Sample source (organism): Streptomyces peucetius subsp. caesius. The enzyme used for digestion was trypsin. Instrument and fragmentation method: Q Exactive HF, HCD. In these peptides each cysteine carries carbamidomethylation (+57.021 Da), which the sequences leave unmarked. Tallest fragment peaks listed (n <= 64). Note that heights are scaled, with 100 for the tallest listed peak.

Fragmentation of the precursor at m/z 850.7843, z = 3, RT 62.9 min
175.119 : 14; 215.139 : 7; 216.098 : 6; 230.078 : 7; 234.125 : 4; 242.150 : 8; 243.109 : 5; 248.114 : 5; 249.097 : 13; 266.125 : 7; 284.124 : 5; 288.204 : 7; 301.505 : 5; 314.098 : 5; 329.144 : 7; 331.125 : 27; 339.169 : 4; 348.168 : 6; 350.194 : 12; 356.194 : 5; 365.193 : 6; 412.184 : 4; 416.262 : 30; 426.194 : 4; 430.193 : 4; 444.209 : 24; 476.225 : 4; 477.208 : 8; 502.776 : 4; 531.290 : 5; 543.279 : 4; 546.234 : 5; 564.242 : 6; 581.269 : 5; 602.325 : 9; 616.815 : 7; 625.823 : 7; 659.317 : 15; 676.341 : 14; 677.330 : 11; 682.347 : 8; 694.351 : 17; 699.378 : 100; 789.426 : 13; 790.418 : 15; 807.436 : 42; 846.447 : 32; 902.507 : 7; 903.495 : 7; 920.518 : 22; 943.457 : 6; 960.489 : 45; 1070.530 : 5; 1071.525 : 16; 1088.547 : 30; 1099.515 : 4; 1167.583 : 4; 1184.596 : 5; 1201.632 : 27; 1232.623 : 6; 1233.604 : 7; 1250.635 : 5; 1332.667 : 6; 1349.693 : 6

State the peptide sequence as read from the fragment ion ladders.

The precursor's neutral mass is 2549.331 Da, given m/z 850.7843 and charge 3+.

y series, C-terminal end first, starting from the mass of water plus a proton (19.018):
y1 175.119: +156.101 = R
y2 288.204: +113.085 = L/I
y3 416.262: +128.058 = Q
y4 531.290: +115.028 = D
y5 602.325: +71.035 = A
y6 699.378: +97.053 = P
y7 846.447: +147.069 = F
y8 960.489: +114.042 = N
y9 1088.547: +128.058 = Q
y10 1201.632: +113.085 = L/I
What remains between the final y ion and the whole peptide (MH+)? 1348.71 = a gap that this step does not resolve

The b series goes from the N-terminus, and its starting value is a proton (1.007):
b2 266.125: +265.118 = a gap consistent with H + Q
b3 365.193: +99.068 = V
b5 581.269: +216.076 = a gap consistent with D + T, or E + S
b6 694.351: +113.082 = L/I
b7 807.436: +113.085 = L/I
b8 920.518: +113.082 = L/I
b? 1250.635: +330.117 = a gap that this step does not resolve

Given the precursor mass, the b ion at 1250.635 and the y ion at 1201.632 break bonds that are 99.08 apart: V

That gives [265.118]V[216.076]LLL[330.117]VLQNFPADQLR; these steps do not settle the rest. L is written for L/I.

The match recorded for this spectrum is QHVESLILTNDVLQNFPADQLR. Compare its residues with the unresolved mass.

The gap of 265.118 is QH, calculated 265.117.
The gap of 216.076 is ES, calculated 216.075.
The gap of 330.117 is TND, calculated 330.118.
Its calculated mass is 2549.324 Da, and the precursor gives 2549.331.

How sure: confident, 99%
Ions assigned: 175.119 is y1+, 215.139 is int LT, 216.098 is int TN, 230.078 is int ND, 242.150 is int LQ, 243.109 is int QN, 248.114 is b2-H2O+, 249.097 is b2-NH3+, 266.125 is b2+, 284.124 is int PAD, 288.204 is y2+, 329.144 is int NDV, 331.125 is int TND, 339.169 is b6-NH3++, 348.168 is b3-NH3+, 350.194 is y6++, 356.194 is int LQN, 365.193 is b3+, 412.184 is int PADQ, 416.262 is y3+, 430.193 is int TNDV, 444.209 is int LTND, 476.225 is b4-H2O+, 477.208 is b4-NH3+, 502.776 is b9-NH3++, 531.290 is y4+, 564.242 is b5-NH3+, 581.269 is b5+, 602.325 is y5+, 616.815 is b11-H2O++, 625.823 is b11++, 676.341 is b6-H2O+, 677.330 is b6-NH3+, 682.347 is y6-NH3+, 694.351 is b6+, 699.378 is y6+, 789.426 is b7-H2O+, 807.436 is b7+, 846.447 is y7+, 902.507 is b8-H2O+, 903.495 is b8-NH3+, 920.518 is b8+, 943.457 is y8-NH3+, 960.489 is y8+, 1070.530 is y9-H2O+, 1071.525 is y9-NH3+, 1088.547 is y9+, 1184.596 is y10-NH3+, 1201.632 is y10+, 1232.623 is b11-H2O+, 1233.604 is b11-NH3+, 1250.635 is b11+